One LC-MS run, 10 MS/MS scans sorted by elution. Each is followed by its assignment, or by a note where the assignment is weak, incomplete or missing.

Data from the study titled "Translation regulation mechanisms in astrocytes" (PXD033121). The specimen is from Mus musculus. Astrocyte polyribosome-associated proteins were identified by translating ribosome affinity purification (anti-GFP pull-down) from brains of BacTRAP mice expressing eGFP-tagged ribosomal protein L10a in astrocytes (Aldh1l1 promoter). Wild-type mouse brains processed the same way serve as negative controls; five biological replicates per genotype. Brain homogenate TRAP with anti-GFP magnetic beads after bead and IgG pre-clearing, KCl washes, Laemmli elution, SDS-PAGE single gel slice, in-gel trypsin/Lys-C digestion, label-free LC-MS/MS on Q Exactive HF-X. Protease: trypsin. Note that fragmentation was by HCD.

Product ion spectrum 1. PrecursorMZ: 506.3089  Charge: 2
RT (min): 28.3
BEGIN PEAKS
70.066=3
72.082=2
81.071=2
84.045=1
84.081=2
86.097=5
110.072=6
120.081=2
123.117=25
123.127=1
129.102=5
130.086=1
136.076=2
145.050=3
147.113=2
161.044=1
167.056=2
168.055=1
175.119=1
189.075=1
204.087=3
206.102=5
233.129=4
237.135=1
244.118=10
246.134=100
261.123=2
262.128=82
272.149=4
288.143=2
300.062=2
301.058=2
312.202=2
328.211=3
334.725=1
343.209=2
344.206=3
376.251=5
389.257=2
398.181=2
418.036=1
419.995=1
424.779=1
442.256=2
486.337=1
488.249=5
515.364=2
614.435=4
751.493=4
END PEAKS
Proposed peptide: (+26.02)-YAHVVLRK - less likely
Identified fragments:
72.082	imm. V
84.081	imm. K-NH3
86.097	imm. L/I
110.072	imm. H
129.102	y1-H2O
130.086	y1-NH3
136.076	imm. Y
147.113	y1
233.129	a2
261.123	b2
376.251	y6++
398.181	b3
515.364	y4
614.435	y5
751.493	y6

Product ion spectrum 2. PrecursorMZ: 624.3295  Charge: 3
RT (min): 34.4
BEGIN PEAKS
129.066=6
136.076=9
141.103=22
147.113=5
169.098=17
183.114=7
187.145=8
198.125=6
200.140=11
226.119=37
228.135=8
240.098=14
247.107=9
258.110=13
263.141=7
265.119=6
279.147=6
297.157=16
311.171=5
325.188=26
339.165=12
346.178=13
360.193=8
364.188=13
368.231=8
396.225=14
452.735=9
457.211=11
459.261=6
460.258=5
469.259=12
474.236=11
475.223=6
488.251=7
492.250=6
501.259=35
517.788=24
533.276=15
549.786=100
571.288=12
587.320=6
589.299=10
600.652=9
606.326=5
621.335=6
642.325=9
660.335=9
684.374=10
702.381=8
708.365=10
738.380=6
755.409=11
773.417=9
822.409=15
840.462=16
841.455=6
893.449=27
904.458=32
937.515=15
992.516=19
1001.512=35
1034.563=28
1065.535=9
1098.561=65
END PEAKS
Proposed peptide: APQVYTIPPPKE(+57.02)QM(+15.99)AK - about even; else APQVYTIPPPK(+57.02)EQM(+15.99)AK - less likely
Identified fragments under the best match:
136.076	imm. Y
141.103	a2
147.113	y1
169.098	b2
198.125	internal PQ-CO
200.140	y2-H2O
226.119	internal PQ
228.135	internal QV
247.107	internal YT-H2O
263.141	internal VY
265.119	internal YT
279.147	b3-H2O
297.157	b3
325.188	internal PQV
346.178	internal VYT-H2O
364.188	internal VYT
368.231	a4
396.225	b4
452.735	y7++
469.259	y8-CH4SO++
488.251	internal PQVY
492.250	y8-H2O++
501.259	y8++
517.788	y9-CH4SO++
549.786	y9++
589.299	internal PQVYT
600.652	y15+++
606.326	y10++
642.325	b6-H2O
660.335	b6
702.381	internal PQVYTI
738.380	y12++
755.409	b7-H2O
773.417	b7
840.462	y7-CH4SO
904.458	y7
937.515	y8-CH4SO
1001.512	y8
1034.563	y9-CH4SO
1098.561	y9

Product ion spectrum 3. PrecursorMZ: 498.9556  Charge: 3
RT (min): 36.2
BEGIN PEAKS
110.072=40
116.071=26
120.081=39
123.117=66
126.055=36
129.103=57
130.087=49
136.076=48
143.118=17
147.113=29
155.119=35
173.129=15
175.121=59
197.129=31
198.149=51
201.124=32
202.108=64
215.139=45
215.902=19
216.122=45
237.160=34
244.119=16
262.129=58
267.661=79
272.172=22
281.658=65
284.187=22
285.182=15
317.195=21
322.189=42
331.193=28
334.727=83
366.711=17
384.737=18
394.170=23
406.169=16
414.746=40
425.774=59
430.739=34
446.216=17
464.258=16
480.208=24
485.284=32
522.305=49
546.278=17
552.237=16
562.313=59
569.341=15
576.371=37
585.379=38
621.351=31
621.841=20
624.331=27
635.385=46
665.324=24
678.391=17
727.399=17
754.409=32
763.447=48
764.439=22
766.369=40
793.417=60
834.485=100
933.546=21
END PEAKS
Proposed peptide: (+26.02)-VKGGGHVAQIYAIR - highly likely
Calculated mass: 1493.8467 Da; Mass error: -1.1 ppm; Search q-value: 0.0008
Identified fragments:
110.072	imm. H
136.076	imm. Y
175.121	y1
237.160	b2-NH3
281.658	b6++
322.189	b7-H2O++
331.193	b7++
366.711	b8++
430.739	b9++
522.305	y4
562.313	b6
621.351	y12++
635.385	y5
763.447	y6
834.485	y7
933.546	y8

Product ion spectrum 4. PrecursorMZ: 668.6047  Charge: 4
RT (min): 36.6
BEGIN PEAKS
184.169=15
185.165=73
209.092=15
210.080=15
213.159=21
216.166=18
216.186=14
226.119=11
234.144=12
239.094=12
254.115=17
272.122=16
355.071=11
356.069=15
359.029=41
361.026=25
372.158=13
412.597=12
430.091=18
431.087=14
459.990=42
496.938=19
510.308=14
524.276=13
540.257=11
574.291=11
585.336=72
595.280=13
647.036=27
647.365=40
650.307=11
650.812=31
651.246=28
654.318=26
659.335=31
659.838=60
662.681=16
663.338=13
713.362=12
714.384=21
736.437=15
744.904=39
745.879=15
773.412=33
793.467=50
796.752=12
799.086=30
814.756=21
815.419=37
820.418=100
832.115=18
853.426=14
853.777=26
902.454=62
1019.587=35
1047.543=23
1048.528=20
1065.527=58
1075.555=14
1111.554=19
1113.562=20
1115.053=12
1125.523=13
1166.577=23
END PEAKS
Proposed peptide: IVAERPGTNSTGPGPM(+15.99)APPRAPGPLSK - less likely; else IVAERPGTNSTGP(+15.99)GPMAPPRAPGPLSK - less likely
Identified fragments under the best match:
185.165	a2
213.159	b2
226.119	internal APG
234.144	y2
496.938	y15+++
510.308	y10++
744.904	y15++
773.412	y16++
796.752	y24+++
815.419	y17-NH3++
820.418	y25+++
1019.587	y10
1166.577	b12-NH3

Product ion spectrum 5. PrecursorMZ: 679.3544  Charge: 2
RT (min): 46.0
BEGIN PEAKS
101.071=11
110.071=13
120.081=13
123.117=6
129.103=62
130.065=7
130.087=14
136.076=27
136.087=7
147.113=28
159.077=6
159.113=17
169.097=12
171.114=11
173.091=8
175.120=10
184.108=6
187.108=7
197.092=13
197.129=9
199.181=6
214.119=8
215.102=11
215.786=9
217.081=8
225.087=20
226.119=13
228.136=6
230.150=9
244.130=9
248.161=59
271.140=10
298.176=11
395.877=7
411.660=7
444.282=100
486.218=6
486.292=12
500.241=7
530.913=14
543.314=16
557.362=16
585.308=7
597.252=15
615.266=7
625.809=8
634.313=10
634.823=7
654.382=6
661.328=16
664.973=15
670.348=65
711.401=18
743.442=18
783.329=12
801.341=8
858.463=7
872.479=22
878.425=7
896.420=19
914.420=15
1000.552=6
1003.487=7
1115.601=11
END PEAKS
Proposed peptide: (+42.01)-AEDKEWIPVTK - highly likely
Calculated mass: 1356.6925 Da; Mass error: +1.3 ppm; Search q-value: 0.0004
Identified fragments:
129.103	y1-H2O
130.087	y1-NH3
147.113	y1
197.129	internal PV
215.102	a2
225.087	b2-H2O
230.150	y2-H2O
244.130	internal DK
248.161	y2
298.176	internal PVT
444.282	y4
486.218	b4
557.362	y5
597.252	b5-H2O
615.266	b5
670.348	precursor-H2O++
743.442	y6
783.329	b6-H2O
801.341	b6
872.479	y7
896.420	b7-H2O
914.420	b7
1115.601	y9

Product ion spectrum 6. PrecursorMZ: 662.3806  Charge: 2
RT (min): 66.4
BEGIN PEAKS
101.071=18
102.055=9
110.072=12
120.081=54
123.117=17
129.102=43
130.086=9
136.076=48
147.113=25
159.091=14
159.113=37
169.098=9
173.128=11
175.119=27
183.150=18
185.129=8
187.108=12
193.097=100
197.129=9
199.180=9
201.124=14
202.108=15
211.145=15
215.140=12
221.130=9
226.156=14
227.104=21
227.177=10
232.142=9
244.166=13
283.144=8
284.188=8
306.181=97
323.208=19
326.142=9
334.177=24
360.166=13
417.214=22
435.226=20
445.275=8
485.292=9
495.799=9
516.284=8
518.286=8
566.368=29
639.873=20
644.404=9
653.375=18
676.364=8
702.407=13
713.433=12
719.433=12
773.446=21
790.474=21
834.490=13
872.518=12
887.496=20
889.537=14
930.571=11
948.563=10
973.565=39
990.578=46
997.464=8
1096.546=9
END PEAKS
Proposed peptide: (+57.02)-YLTVAAIFRGR - more likely than not
Identified fragments:
120.081	imm. F
136.076	imm. Y
173.128	internal TV-CO
175.119	y1
185.129	internal AI
193.097	a1
197.129	internal LT-H2O
201.124	internal TV
215.140	internal LT
232.142	y2
306.181	a2
334.177	b2
417.214	b3-H2O
435.226	b3
445.275	y8++
495.799	y9++
516.284	b4-H2O
518.286	y4-NH3
653.375	precursor-H2O++
676.364	b6
702.407	y6-NH3
719.433	y6
773.446	y7-NH3
790.474	y7
872.518	y8-NH3
889.537	y8
973.565	y9-NH3
990.578	y9

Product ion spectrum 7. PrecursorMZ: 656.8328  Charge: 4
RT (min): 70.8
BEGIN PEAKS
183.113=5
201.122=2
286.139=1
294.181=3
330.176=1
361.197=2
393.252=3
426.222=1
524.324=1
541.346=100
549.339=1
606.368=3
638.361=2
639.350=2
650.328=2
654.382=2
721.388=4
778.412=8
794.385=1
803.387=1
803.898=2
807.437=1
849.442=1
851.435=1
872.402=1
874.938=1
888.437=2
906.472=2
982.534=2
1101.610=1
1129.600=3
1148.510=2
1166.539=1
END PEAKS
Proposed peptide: VGELKDDDFEKISELGAGN(+0.98)GGVVFK - almost certain
Calculated mass: 2623.3017 Da; Mass error: +0.1 ppm; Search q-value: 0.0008
Identified fragments:
286.139	b3
294.181	y2
361.197	y7++
393.252	y3
549.339	y5
606.368	y6
721.388	y7
778.412	y8
794.385	b14-H2O++
803.387	b14++
849.442	y9
872.402	b8
888.437	b16++
906.472	y10
1148.510	b10

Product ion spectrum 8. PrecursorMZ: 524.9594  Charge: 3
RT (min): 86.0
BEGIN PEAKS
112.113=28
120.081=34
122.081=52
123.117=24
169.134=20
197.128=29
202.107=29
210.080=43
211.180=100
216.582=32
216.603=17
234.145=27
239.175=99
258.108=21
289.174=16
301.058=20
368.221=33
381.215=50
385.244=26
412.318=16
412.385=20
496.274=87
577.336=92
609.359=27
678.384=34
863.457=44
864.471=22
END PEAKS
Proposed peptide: (+26.02)-VLEQLTGQTPVFSK - highly likely
Calculated mass: 1571.8559 Da; Mass error: +0.3 ppm; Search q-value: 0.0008
Identified fragments:
120.081	imm. F
169.134	internal PV-CO
197.128	internal PV
211.180	a2
234.145	y2
239.175	b2
258.108	internal EQ
289.174	y5++
368.221	b3
381.215	y3
496.274	b4
577.336	y5
609.359	b5
678.384	y6
863.457	y8

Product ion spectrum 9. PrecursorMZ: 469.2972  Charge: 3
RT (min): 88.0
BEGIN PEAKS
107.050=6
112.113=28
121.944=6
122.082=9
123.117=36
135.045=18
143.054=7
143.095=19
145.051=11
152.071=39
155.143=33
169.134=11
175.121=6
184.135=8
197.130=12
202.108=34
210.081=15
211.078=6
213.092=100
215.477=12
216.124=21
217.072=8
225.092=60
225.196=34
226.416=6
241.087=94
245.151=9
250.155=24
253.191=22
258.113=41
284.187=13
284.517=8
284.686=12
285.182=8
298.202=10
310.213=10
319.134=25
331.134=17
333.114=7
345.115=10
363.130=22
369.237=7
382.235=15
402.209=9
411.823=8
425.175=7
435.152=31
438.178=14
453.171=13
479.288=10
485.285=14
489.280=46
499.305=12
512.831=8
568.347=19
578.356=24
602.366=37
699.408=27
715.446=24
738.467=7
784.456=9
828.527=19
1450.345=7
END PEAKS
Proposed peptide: (+26.02)-LLEPVLLLGKER - highly likely
Calculated mass: 1404.8704 Da; Mass error: -0.5 ppm; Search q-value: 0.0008
Identified fragments:
112.113	a1
175.121	y1
225.196	a2
253.191	b2
310.213	internal PVL
382.235	b3
479.288	b4
489.280	y4
512.831	y9++
568.347	y10-H2O++
578.356	b5
602.366	y5
715.446	y6
828.527	y7

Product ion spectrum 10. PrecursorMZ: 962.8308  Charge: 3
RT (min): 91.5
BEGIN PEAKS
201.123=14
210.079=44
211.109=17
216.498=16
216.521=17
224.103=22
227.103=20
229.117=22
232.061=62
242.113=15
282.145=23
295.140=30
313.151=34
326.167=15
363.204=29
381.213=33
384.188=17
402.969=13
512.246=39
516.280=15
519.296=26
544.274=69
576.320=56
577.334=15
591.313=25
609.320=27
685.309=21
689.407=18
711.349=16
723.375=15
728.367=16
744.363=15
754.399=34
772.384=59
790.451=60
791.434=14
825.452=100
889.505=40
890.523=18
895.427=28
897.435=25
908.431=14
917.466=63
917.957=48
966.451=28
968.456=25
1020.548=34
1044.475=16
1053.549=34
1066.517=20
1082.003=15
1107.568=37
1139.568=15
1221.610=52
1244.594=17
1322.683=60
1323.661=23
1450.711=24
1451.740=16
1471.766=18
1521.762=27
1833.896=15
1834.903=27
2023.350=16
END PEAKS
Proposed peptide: (+26.02)-TTPPSVYPLAPGSAAQTNSMVTLGC(+57.02)LVK - more likely than not
Identified fragments:
201.123	a2
211.109	b2-H2O
224.103	internal PGS-H2O
229.117	b2
242.113	internal PGS
326.167	b3
519.296	y4
544.274	internal PPSVY
576.320	y5
591.313	b6-H2O
609.320	b6
689.407	y6
772.384	b7
790.451	y7
889.505	y8
917.466	y18++
1020.548	y9
1053.549	b10
1107.568	y10
1139.568	y22++
1221.610	y11
1322.683	y12
1450.711	y13
1521.762	y14
1833.896	y18
1834.903	y18 isotope